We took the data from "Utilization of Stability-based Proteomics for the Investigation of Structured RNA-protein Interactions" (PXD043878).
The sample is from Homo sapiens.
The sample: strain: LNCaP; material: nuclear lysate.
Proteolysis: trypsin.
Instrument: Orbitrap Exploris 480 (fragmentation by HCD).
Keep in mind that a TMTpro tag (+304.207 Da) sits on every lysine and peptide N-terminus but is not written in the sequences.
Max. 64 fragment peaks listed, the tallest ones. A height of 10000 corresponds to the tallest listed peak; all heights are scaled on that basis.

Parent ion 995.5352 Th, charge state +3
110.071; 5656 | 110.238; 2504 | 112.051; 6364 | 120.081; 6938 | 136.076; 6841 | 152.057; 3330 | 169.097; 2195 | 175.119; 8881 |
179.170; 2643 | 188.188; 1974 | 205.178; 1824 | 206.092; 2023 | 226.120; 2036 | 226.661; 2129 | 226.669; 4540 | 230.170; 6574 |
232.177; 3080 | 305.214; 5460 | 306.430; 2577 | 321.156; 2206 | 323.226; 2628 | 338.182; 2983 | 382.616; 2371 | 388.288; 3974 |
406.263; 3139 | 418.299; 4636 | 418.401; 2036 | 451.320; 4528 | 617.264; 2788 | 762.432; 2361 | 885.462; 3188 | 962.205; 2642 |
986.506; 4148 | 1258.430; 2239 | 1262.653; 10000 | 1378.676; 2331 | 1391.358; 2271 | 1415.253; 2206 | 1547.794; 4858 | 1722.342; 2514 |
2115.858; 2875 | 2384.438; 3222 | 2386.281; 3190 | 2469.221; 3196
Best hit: TIENKQDAVDYLTWTFLYR [0.90]
Modifications: only the fixed ones
Chemical formula: C126[13C]14H212N28[15N]4O39
Precursor mass error: -3.4 ppm
Explained intensity: 38%
Backbone bonds with an ion: 8 of 18
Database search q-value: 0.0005
Source protein: U5 small nuclear ribonucleoprotein 200 kDa helicase (SNRNP200, O75643)
Location: 1744-1762
Organism: Homo sapiens
Neutral mass: 2983.584 Da
Residues whose order the peaks leave open: I2-N4, K5-D7, A8-D10, Y11-L12, W14-L17
Interpreted peaks: 175.119 -> y1 +R; 338.182 -> y2 +Y; 885.462 -> y6; 986.506 -> y7 +T; 1262.653 -> y9 +YL; 1547.794 -> y12 +AVD; 406.263 -> b1 +T; 762.432 -> b4 +IEN; 321.156 -> y2-NH3; 120.081 -> imm(F); 136.076 -> imm(Y); 305.214 -> whole tag